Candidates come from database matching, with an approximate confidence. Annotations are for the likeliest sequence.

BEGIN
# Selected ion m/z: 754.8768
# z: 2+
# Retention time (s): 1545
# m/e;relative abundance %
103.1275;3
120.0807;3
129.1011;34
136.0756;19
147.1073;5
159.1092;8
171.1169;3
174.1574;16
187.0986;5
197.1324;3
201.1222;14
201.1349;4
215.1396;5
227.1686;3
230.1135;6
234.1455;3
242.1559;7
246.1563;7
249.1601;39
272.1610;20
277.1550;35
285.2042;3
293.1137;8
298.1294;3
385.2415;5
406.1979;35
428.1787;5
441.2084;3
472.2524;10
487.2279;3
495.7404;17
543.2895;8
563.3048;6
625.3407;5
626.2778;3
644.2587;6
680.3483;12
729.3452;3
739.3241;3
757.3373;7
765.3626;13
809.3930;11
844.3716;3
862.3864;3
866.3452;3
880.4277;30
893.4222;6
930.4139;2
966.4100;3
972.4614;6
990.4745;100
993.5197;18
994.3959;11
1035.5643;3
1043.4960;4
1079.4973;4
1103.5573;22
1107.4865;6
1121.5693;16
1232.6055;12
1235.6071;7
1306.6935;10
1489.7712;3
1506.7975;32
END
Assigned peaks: {"y1-H2O": 129.1011, "Imm-Y": 136.0756, "int LS": 201.1222, "y2": 234.1455, "a2": 249.1601, "b2": 277.1550, "int YE": 293.1137, "b3": 406.1979, "int PQSD": 428.1787, "y9-NH3^2+": 487.2279, "y9^2+": 495.7404, "y5": 563.3048, "y7": 765.3626, "y8": 893.4222, "y9-H2O": 972.4614, "y9": 990.4745, "y10": 1103.5573, "y11": 1232.6055}
Peptide: LYELPQSDSELSK
Posterior probability: 0.99
Mods: none
Error: -1.0 ppm
Backbone bonds with an ion: 7 of 12
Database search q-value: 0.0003
Precursor neutral mass: 1507.739 Da
Order not shown by the fragments: L1-Y2, S7-D8, S9-L11, S12-K13

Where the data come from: Proteins were digested with trypsin.